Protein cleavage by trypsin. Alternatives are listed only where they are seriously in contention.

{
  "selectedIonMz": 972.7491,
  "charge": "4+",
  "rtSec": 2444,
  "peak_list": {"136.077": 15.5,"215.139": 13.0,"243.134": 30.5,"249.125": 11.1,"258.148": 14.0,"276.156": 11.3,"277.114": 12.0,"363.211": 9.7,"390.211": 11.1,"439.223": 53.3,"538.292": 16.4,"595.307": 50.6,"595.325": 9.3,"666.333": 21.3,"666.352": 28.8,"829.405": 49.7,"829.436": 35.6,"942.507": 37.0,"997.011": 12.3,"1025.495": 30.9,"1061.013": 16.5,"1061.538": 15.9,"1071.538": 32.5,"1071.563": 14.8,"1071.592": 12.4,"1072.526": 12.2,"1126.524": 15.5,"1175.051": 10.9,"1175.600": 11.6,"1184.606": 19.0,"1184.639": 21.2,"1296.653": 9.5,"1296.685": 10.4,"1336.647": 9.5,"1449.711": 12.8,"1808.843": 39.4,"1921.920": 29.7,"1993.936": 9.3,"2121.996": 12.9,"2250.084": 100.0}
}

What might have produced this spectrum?
EFLWQEGHTAHLTEELAGAEVLEILELYAGVYEK
Chance of being right: 0.99

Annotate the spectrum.
136.077 imm(Y), 215.139 int LT, 243.134 int EL, 249.125 a2+, 258.148 y2-H2O+, 276.156 y2+, 277.114 b2+, 390.211 b3+, 439.223 y3+, 538.292 y4+, 595.307 y5+, 666.352 y6+, 829.405 y7+, 942.507 y8+, 1025.495 b18++, 1061.013 b19++, 1071.538 y9+, 1175.051 b21++, 1184.606 y10+, 1296.653 prec+++, 1449.711 b12+, 1808.843 b15+, 1921.920 b16+, 2250.084 b20+

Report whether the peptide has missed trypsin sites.
Zero missed sites.

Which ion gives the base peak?
The ion observed at m/z 2250.084 is b20+. It represents the first 20 residues (EFLWQEGHTAHLTEELAGAE), charge 1+.

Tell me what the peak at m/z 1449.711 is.
Assignment for m/z 1449.711: b12+, i.e. the first 12 residues (EFLWQEGHTAHL), charge 1+.